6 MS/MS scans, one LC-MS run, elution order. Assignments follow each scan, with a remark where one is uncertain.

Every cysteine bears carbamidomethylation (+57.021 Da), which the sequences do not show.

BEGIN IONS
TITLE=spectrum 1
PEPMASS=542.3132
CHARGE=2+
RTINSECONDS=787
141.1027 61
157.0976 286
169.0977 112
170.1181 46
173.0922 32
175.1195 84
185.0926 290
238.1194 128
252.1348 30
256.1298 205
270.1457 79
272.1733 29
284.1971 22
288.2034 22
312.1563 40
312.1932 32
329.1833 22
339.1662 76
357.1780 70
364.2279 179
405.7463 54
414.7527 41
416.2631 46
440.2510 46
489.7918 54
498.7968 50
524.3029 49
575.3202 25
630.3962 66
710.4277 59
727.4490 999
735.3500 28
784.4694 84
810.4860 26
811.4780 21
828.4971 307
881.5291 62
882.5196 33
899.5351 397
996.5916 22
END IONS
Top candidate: SPATPK(hib)QLR
Conf.: good
Precursor mass error: +3.2 ppm | Explained intensity: 92% | Order taken from the database: none
Peaks accounted for: int(PA-CO) = 141.10; a2 = 157.10; int(PA) = 169.10; int(AT) = 173.09; y1 = 175.12; b2 = 185.09; b3-H2O = 238.12; int(PAT-H2O) = 252.13; b3 = 256.13; int(PAT) = 270.15; int(PK(hib)-CO) = 284.20; y2 = 288.20; int(PK(hib)) = 312.19; a4 = 329.18; b4-H2O = 339.17; b4 = 357.18; y5²⁺ = 364.23; y6-H2O²⁺ = 405.75; y6²⁺ = 414.75; y3 = 416.26; int(PK(hib)Q) = 440.25; y8-H2O²⁺ = 489.79; y8²⁺ = 498.80; y4 = 630.40; y5-NH3 = 710.43; y5 = 727.45; y6-H2O = 810.49; y6-NH3 = 811.48; y6 = 828.50; y7-H2O = 881.53; y7 = 899.54; y8 = 996.59

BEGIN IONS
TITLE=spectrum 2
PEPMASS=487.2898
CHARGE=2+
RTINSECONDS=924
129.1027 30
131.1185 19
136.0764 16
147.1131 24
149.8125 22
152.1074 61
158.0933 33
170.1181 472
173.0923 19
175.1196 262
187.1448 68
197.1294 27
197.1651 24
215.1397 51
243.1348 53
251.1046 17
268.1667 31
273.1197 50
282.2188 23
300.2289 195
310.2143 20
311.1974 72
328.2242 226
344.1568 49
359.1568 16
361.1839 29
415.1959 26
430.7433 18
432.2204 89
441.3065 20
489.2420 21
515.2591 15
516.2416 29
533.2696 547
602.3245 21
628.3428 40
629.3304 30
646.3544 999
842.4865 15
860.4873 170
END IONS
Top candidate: LK(hib)ITAADR
Conf.: good
Precursor mass error: +4.8 ppm | Explained intensity: 79% | Order taken from the database: A6-D7
Peaks accounted for: y1-NH3 = 158.09; int(TA) = 173.09; y1 = 175.12; int(IT-CO) = 187.14; int(IT-H2O) = 197.13; int(IT) = 215.14; y2-NH3 = 273.12; a2 = 300.23; b2-H2O = 310.21; b2-NH3 = 311.20; b2 = 328.22; y3-NH3 = 344.16; int(TAAD) = 359.16; y3 = 361.18; y4-NH3 = 415.20; y7²⁺ = 430.74; y4 = 432.22; b3 = 441.31; y5-H2O = 515.26; y5-NH3 = 516.24; y5 = 533.27; y6-H2O = 628.34; y6-NH3 = 629.33; y6 = 646.35; y7 = 860.49

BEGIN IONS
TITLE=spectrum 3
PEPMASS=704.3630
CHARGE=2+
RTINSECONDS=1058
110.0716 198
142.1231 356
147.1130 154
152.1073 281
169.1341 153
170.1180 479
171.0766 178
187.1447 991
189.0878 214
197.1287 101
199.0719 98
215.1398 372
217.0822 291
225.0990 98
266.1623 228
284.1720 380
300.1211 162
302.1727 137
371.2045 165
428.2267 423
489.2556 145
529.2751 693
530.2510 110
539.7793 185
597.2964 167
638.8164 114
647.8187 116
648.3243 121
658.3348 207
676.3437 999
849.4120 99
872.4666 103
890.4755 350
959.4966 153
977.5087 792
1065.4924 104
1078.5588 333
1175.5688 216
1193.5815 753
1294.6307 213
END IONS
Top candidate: LTDTSK(hib)FTGSHK
Conf.: good
Precursor mass error: +5.2 ppm | Explained intensity: 85% | Order taken from the database: none
Peaks accounted for: Imm-H = 110.07; y1 = 147.11; int(TS-H2O) = 171.08; a2 = 187.14; int(TS) = 189.09; b2-H2O = 197.13; int(TD-H2O) = 199.07; b2 = 215.14; int(TD) = 217.08; int(SH) = 225.10; y2-H2O = 266.16; y2 = 284.17; a3 = 302.17; y3 = 371.20; y4 = 428.23; y8²⁺ = 489.26; y5 = 529.28; y9²⁺ = 539.78; y10²⁺ = 597.30; y11-H2O²⁺ = 638.82; y11²⁺ = 647.82; y11²⁺+i = 648.32; y6-H2O = 658.33; y6 = 676.34; y7-H2O = 872.47; y7 = 890.48; y8-H2O = 959.50; y8 = 977.51; y9 = 1078.56; y10-H2O = 1175.57; y10 = 1193.58; y11 = 1294.63

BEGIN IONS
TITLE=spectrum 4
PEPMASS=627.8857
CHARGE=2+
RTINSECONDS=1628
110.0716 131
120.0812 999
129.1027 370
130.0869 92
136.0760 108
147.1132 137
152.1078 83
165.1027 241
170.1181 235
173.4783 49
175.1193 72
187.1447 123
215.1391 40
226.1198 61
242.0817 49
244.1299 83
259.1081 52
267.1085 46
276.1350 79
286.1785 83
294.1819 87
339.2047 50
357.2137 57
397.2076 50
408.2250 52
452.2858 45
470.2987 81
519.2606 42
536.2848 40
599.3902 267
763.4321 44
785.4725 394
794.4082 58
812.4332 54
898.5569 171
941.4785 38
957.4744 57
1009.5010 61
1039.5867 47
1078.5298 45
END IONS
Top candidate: IDKIWPK(hib)LR
Conf.: tentative
Competing matches: LDKIWPK(hib)LR [tentative]
Peaks accounted for (top candidate): y1 = 175.12; b3-H2O = 339.20; b3 = 357.21; b4-H2O = 452.29; b4 = 470.30; y4 = 599.39; y5 = 785.47; y6 = 898.56

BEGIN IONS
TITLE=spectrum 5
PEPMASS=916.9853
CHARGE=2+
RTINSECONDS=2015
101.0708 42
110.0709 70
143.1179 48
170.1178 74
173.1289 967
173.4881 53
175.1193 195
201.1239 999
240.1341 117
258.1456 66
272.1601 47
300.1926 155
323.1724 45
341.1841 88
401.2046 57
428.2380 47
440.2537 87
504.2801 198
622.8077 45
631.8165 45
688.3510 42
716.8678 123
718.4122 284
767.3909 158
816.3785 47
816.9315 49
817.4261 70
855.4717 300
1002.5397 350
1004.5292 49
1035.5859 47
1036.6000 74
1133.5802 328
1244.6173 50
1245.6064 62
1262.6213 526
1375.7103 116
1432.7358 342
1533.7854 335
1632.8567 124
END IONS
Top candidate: TVVTGIEMFHK(hib)SLER
Conf.: good
Precursor mass error: +3.2 ppm | Explained intensity: 91% | Order taken from the database: T1-V2, S12-E14
Peaks accounted for: Imm-H = 110.07; a2 = 173.13; y1 = 175.12; b2 = 201.12; int(VTG-H2O) = 240.13; int(VTG) = 258.15; int(TGI) = 272.16; b3 = 300.19; int(TGIE) = 401.20; b5-H2O = 440.25; y4 = 504.28; y9-H2O²⁺ = 622.81; y9²⁺ = 631.82; y10²⁺ = 688.35; y11²⁺ = 716.87; y5 = 718.41; y12²⁺ = 767.39; y13²⁺ = 816.93; y13²⁺+i = 817.43; y6 = 855.47; y7 = 1002.54; y8 = 1133.58; y9-H2O = 1244.62; y9-NH3 = 1245.61; y9 = 1262.62; y10 = 1375.71; y11 = 1432.74; y12 = 1533.79; y13 = 1632.86

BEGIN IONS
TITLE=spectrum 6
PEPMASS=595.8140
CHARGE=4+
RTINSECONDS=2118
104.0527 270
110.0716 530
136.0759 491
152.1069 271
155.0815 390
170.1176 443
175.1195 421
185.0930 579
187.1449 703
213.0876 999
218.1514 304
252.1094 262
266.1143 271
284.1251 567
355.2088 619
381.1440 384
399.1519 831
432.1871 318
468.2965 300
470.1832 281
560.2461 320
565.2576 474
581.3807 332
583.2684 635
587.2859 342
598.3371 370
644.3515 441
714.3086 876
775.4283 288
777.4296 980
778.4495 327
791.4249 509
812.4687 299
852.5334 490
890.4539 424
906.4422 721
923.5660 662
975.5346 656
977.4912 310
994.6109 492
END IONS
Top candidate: GGHMSLMLPGYNQAAGK(hib)LLHAK
Conf.: good
Precursor mass error: +3.3 ppm | Explained intensity: 51% | Order taken from the database: G1-H3, M4-S5, P9-Q13, G16-K17, A21-K22
Peaks accounted for: Imm-M = 104.05; Imm-H = 110.07; Imm-Y = 136.08; int(PG) = 155.08; y2 = 218.15; b3 = 252.11; y3 = 355.21; int(PGYN) = 432.19; y4 = 468.30; b5 = 470.18; int(PGYNQ) = 560.25; b6-H2O = 565.26; y5 = 581.38; b6 = 583.27; b7 = 714.31; y14²⁺ = 777.43; y7 = 852.53; b9-H2O = 906.44; y8 = 923.57; y9 = 994.61

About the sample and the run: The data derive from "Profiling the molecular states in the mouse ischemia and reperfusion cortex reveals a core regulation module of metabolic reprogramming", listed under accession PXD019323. This one is from Mus musculus. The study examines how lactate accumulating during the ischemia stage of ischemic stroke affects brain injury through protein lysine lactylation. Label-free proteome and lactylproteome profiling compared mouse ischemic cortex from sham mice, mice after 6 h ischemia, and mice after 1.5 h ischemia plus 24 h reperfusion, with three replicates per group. The proteins had been digested by trypsin. Instrument used: Q Exactive Plus. Fragmentation used: HCD.